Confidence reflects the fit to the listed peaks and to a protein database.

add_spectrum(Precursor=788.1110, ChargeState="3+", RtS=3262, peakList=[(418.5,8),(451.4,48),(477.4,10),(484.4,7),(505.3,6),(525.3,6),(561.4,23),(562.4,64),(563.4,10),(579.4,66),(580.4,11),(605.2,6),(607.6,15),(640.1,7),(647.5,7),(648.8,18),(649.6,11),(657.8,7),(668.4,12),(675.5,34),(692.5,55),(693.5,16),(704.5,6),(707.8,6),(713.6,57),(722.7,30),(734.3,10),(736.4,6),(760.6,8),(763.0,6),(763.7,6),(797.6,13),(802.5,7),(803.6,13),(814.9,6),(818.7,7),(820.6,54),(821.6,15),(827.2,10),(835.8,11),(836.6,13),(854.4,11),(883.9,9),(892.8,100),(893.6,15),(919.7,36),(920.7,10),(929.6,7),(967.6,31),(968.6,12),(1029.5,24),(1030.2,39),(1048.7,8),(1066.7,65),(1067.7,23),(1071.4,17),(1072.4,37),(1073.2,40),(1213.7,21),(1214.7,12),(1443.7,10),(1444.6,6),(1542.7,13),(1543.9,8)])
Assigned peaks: 451.4 -> y1, 579.4 -> y2, 692.5 -> y3, 820.6 -> y4, 919.7 -> y5, 1048.7 -> y6, 929.6 -> y13^2+, 505.3 -> b2, 668.4 -> b3, 797.6 -> b4, 854.4 -> b5, 967.6 -> b6, 484.4 -> b6^2+, 1066.7 -> b7, 1213.7 -> b8, 607.6 -> b8^2+, 657.8 -> b9^2+, 1443.7 -> b10, 722.7 -> b10^2+, 1542.7 -> b11, 835.8 -> b12^2+, 892.8 -> b13^2+, 561.4 -> y2-18, 562.4 -> y2-17, 675.5 -> y3-17, 802.5 -> y4-18, 803.6 -> y4-17, 640.1 -> y8-18^2+, 713.6 -> b10-18^2+, 763.0 -> b11-18^2+, 827.2 -> b12-18^2+, 477.4 -> a2, 648.8 -> y8^2+ or b9-18^2+, 563.4 -> y2-17 13C, 580.4 -> y2 13C, 693.5 -> y3 13C, 821.6 -> y4 13C, 920.7 -> y5 13C, 968.6 -> b6 13C, 1067.7 -> b7 13C, 1214.7 -> b8 13C, 1444.6 -> b10 13C, 1543.9 -> b11 13C
What it could be:
1) (itraq8)-SLYEGLVM(ox)TEVQIQK(itraq8), 0.99
Chemical formula: C91[13C]14H176N24[15N]2O32S | Intensity explained: 78% | Bonds covered: 13 of 14 | Protein match: GrpE protein homolog 1, mitochondrial (Grpel1, P97576) | Protein positions: 139-153

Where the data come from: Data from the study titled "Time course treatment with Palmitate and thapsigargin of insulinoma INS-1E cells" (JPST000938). Sample from Rattus rattus. Proteins digested, iTRAQ 8-plex labelled, pooled, fractionated by liquid chromatography (fractions each run separately), analysed by LC-MS/MS on LTQ Orbitrap Velos. Conditions of this sample: material: INS-1E insulinoma cells; strain: INS-1E. Proteolysis was carried out with trypsin. MS/MS on LTQ Orbitrap Velos, fragmentation by CID. The fragment scans are low resolution (about ±0.5 m/z).